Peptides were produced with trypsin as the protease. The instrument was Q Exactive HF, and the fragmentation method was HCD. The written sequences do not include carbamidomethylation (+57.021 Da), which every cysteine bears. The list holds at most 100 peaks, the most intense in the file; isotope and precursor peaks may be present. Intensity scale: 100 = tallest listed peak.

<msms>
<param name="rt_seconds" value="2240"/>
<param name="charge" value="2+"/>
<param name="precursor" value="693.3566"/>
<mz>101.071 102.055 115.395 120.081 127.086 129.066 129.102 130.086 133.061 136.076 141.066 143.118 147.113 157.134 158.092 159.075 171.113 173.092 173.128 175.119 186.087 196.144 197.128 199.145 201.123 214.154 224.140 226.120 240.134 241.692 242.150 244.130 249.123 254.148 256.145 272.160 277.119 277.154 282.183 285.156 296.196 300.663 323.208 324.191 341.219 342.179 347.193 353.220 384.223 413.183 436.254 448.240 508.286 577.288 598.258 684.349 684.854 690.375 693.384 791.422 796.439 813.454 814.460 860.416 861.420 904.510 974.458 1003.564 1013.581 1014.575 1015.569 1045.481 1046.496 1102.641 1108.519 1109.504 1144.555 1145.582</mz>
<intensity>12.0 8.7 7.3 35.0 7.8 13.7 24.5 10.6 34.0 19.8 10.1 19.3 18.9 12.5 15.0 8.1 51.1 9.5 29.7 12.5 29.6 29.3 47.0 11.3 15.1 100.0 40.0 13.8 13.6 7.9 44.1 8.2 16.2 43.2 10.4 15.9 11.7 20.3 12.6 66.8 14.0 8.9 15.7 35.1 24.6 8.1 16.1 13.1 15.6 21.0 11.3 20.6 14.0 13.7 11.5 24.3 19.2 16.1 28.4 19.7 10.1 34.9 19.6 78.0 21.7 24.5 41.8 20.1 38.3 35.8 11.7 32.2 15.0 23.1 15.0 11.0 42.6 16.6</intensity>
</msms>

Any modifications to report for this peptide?
None.

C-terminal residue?
K = lysine.

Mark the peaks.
[(101.071, "a1"), (102.055, "imm(E)"), (129.102, "y1-H2O"), (130.086, "y1-NH3"), (147.113, "y1"), (214.154, "a2"), (224.140, "b2-H2O"), (242.150, "b2"), (285.156, "int VAN"), (323.208, "b3-H2O"), (324.191, "b3-NH3"), (341.219, "b3"), (347.193, "y3"), (413.183, "int PWE"), (448.240, "y4"), (508.286, "b5-H2O"), (577.288, "y5"), (684.349, "precursor-H2O++"), (684.854, "precursor-H2O++ 13C"), (791.422, "b7-H2O"), (860.416, "y7"), (861.420, "y7 13C"), (974.458, "y8"), (1144.555, "y10")]

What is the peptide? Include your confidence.
QLVANPWETAEK
Est. probability: 99%